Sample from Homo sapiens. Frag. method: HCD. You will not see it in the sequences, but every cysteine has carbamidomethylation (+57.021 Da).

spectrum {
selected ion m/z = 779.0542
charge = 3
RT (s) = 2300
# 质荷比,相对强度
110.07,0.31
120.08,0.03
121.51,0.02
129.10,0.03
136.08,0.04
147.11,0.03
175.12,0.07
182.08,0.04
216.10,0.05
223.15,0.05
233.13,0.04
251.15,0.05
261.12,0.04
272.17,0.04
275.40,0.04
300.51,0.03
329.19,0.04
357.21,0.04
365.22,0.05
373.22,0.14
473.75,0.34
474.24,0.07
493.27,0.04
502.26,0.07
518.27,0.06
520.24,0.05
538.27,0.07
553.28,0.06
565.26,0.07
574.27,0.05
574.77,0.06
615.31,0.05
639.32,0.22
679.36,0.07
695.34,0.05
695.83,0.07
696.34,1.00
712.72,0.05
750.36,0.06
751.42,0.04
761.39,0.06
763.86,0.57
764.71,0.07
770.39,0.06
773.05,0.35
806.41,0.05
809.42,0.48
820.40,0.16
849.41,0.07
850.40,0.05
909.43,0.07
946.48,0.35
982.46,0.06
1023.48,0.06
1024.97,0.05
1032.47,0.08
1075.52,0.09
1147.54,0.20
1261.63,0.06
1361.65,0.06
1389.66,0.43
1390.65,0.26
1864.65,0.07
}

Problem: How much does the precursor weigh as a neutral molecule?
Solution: M = (m/z − 1.00728) × 3 = 2334.141 Da.

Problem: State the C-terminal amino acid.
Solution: R, arginine.

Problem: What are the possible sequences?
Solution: PYTRPTETSNLEHLGHETPR [confident]

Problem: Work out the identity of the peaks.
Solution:
ion	m/z
immonium H	110.07
immonium Y	136.08
y1	175.12
int HL-CO	223.15
a2	233.13
int HL	251.15
b2	261.12
y2	272.17
y3	373.22
y8²⁺	473.75
y4	502.26
b4	518.27
y9²⁺	538.27
b10-H2O²⁺	565.26
b10²⁺	574.27
b10²⁺+i	574.77
y5	639.32
b12²⁺	695.34
b12²⁺+i	695.83
y6	696.34
b13²⁺	763.86
prec-H2O³⁺	773.05
y7	809.42
b14²⁺	820.40
y16²⁺	909.43
b8	946.48
b18-H2O²⁺	1023.48
b18²⁺	1032.47
y9	1075.52
b10	1147.54
b12	1389.66

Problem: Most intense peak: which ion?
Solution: Peak m/z 696.34 -> y6: the last 6 residues (GHETPR), charge 1+.

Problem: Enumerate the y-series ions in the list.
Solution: y1, y2, y3, y4, y5, y6, y7, y8, y9 and y16.